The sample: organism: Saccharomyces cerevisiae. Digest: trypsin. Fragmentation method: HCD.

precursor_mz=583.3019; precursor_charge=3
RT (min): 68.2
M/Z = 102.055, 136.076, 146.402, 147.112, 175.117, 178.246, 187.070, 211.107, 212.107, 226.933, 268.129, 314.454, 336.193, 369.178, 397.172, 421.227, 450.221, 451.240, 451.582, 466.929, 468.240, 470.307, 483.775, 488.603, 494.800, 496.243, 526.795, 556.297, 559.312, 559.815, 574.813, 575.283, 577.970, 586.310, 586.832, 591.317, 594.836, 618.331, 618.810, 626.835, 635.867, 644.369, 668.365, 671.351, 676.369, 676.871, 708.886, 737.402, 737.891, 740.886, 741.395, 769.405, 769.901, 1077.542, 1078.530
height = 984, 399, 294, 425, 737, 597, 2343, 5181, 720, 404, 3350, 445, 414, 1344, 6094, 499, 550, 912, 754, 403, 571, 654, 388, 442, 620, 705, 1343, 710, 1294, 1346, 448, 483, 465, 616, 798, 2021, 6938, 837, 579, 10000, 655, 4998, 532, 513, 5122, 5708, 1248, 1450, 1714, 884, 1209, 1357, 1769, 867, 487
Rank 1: LN(-nh3)GEVAERPQHLVM(ox)R
Probability: 0.75
Fragment ions: 626.835 y10^2 | 594.836 y10-CH4SO^2 | 397.172 b4 | 676.871 y11^2+i | 211.107 b2 | 676.369 y11^2 | 644.369 y11-CH4SO^2 | 268.129 b3 | 187.070 internal GE | 591.317 y9^2 | 769.901 y13^2+i | 737.402 y13-CH4SO^2 | 769.405 y13^2 | 369.178 a4 | 526.795 y8^2 | 102.055 Imm-E | 740.886 y12^2 | 1077.542 b10 | 618.331 y10-NH3^2 | 175.117 y1 | 496.243 b5 | 470.307 y4-CH4SO | 421.227 y3 | 336.193 y5^2